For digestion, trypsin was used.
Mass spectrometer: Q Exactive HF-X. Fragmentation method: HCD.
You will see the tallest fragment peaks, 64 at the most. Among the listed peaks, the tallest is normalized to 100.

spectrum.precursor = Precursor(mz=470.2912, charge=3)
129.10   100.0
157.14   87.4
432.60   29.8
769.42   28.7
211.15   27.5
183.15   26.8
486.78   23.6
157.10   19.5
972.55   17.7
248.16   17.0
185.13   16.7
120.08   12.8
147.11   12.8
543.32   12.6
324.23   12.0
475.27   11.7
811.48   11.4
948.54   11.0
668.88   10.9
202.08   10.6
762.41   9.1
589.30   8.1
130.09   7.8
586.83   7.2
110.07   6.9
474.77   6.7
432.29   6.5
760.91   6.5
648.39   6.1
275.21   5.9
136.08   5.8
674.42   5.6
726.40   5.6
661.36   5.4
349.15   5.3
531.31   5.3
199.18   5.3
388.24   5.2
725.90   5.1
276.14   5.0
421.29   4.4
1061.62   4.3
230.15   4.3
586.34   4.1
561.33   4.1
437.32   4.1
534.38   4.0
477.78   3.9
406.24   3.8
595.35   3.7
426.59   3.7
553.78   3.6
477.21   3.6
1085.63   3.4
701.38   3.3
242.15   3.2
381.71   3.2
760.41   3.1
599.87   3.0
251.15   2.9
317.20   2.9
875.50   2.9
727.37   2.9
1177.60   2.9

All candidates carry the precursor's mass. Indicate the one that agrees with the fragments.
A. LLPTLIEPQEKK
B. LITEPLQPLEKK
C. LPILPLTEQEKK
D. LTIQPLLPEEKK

LPILPLTEQEKK, listed as C. b and y ions matched in the spectrum: 6 for A, 3 for B, 14 for C and 3 for D.

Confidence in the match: 99%
Labelled peaks: 147.11 = y1, 275.21 = y2, 661.36 = y5, 762.41 = y6, 381.71 = y6++, 875.50 = y7, 972.55 = y8, 486.78 = y8++, 1085.63 = y9, 543.32 = y9++, 599.87 = y10++, 648.39 = y11++, 432.60 = y11+++, 211.15 = b2, 324.23 = b3, 437.32 = b4, 129.10 = y1-H2O, 130.09 = y1-NH3, 477.78 = y8-H2O++, 183.15 = a2, 421.29 = int PILP
Likely interfering peptide: AIGVSNFQIHHLEALTK, 4+, precursor 470.27. Ions: 185.13 = b2, 242.15 = b3, 248.16 = y2, 432.29 = y4, 561.33 = y5, 674.42 = y6, 811.48 = y7, 948.54 = y8, 1061.62 = y9